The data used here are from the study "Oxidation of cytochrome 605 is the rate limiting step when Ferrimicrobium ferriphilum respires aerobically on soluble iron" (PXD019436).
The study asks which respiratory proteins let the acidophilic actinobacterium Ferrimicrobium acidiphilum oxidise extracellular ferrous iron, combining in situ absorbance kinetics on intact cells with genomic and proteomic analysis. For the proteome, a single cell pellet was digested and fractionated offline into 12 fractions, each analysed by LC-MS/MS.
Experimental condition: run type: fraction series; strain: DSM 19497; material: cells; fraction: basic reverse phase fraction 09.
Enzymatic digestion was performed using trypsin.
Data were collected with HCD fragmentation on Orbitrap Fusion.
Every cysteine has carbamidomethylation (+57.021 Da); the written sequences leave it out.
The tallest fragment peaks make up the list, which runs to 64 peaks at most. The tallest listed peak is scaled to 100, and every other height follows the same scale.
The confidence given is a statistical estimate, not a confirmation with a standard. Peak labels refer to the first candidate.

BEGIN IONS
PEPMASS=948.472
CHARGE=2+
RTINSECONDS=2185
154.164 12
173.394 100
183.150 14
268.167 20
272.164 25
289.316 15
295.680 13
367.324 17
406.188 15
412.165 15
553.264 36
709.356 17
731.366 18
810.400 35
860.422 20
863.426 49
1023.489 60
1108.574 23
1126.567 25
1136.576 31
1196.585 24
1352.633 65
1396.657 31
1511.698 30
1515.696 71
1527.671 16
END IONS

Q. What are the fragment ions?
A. 731.366 y7, 860.422 y8, 1023.489 y9, 1136.576 y10, 1352.633 y12, 1515.696 y13, 863.426 y15 2+, 268.167 b3

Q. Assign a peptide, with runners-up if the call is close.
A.
1. GLPIYSEIYEGSVSEPR	secure, 99%

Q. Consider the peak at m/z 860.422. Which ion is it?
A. m/z 860.422 is due to y8, that is, the last 8 residues (EGSVSEPR), charge 1+.